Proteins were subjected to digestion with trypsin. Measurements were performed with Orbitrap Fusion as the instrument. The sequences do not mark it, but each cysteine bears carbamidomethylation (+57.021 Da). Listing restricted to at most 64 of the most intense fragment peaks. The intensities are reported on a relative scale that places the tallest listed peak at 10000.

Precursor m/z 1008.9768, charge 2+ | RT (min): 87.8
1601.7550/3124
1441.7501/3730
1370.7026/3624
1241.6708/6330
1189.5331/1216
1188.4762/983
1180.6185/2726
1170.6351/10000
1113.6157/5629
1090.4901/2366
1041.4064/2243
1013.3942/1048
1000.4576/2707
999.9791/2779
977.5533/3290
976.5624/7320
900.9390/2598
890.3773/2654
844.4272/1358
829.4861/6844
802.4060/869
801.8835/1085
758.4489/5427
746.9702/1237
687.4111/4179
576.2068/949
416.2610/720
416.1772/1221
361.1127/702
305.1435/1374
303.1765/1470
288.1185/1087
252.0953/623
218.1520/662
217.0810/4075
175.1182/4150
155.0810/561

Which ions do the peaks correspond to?
1170.6351 -> y11 | 976.5624 -> y9 | 829.4861 -> y8 | 1241.6708 -> y12 | 1113.6157 -> y10 | 758.4489 -> y7 | 687.4111 -> y6 | 175.1182 -> y1 | 217.0810 -> b2 | 1441.7501 -> y14 | 1370.7026 -> y13 | 999.9791 -> prec-H2O²⁺ | 1000.4576 -> prec-NH3²⁺ | 900.9390 -> y17²⁺ | 1041.4064 -> b10 | 303.1765 -> y2 | 416.1772 -> b4 | 288.1185 -> b3 | 1188.4762 -> b11 | 576.2068 -> b5 | 416.2610 -> y3

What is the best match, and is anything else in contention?
* TDAQCAEAGHFAAGTIIQR	99%

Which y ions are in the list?
y1, y2, y3, y6, y7, y8, y9, y10, y11, y12, y13, y14 and y17.